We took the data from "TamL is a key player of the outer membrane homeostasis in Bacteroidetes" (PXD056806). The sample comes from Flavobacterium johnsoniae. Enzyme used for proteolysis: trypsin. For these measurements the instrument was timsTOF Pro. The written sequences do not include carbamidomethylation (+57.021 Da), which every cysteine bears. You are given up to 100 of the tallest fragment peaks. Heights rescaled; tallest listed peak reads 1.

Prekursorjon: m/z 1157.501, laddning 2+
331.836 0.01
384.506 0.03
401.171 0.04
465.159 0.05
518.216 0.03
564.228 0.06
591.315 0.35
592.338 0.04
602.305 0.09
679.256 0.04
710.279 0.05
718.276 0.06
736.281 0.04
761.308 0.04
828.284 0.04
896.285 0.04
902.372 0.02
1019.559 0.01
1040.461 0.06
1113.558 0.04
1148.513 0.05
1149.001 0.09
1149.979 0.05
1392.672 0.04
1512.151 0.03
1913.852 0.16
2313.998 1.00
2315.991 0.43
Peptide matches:
1. DGEVYN[Deamidated]GADDDGSGTVAVIEMAK	good
Modifications: deamidation on N6 | Formula: C95H148N24O41S | From protein: Peptidase family M28 (SAMN05444388_102191, A0A1M5IP66) | Taxon: Flavobacterium johnsoniae | Precursor neutral mass: 2312.987 Da | Residues whose order the peaks leave open: D1-V4, A8-D9, D10-V18, I19-K23
Peak assignments: 591.315 -> y5, 1392.672 -> y14, 1913.852 -> y19, 401.171 -> b4, 564.228 -> b5, 679.256 -> b6, 736.281 -> b7, 718.276 -> b7-18, 1148.513 -> precursor-18^2, 1149.001 -> precursor-17^2, 2313.998 -> precursor